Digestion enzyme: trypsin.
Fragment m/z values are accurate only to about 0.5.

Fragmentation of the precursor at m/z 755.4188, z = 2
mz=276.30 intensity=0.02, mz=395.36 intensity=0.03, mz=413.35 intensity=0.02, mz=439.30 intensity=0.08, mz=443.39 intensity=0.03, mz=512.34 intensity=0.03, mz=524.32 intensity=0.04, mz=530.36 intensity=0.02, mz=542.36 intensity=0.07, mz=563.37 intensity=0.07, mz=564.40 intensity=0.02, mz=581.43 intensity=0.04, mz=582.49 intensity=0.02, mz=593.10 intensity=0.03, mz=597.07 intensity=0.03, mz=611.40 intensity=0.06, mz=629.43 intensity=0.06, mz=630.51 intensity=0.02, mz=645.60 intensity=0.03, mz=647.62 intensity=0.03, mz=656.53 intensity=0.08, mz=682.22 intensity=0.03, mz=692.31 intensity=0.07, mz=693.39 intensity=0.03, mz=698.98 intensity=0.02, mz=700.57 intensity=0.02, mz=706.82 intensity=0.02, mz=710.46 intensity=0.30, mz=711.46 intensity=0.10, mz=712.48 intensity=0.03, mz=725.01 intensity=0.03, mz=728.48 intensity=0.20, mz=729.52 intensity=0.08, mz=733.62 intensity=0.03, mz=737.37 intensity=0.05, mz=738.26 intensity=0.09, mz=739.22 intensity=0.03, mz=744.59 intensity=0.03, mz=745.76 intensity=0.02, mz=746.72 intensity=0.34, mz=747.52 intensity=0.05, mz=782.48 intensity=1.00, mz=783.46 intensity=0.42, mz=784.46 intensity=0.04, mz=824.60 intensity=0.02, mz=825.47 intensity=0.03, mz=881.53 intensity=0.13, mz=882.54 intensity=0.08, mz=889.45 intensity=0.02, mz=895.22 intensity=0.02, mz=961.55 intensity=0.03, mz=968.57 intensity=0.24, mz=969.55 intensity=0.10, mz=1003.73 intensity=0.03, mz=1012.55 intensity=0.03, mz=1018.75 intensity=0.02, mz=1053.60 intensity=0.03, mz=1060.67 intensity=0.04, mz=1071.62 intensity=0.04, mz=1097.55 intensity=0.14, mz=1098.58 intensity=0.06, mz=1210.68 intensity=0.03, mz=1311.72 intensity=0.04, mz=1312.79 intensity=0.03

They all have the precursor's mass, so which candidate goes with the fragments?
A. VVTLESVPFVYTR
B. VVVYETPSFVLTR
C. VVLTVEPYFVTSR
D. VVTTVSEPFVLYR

Best fit: A
b and y ions that find a matching peak: 15 for A, 3 for B, 6 for C and 3 for D.

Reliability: 99%
Peak labels: 782.48 = y6; 783.46 = y6 13C; 746.72 = precursor-H2O^2; 710.46 = b7-H2O; 968.57 = y8; 728.48 = b7; 1097.55 = y9; 881.53 = y7; 969.55 = y8 13C; 711.46 = b7-H2O 13C; 656.53 = y11^2; 882.54 = y7 13C; 729.52 = b7 13C; 439.30 = y3; 542.36 = b5; 629.43 = b6; 1098.58 = y9 13C; 611.40 = b6-H2O; 524.32 = b5-H2O; 1071.62 = b10; 1311.72 = y11; 1312.79 = y11 13C; 1053.60 = b10-H2O; 825.47 = b8; 1210.68 = y10; 395.36 = b4-H2O; 413.35 = b4; 630.51 = b6 13C; 276.30 = y2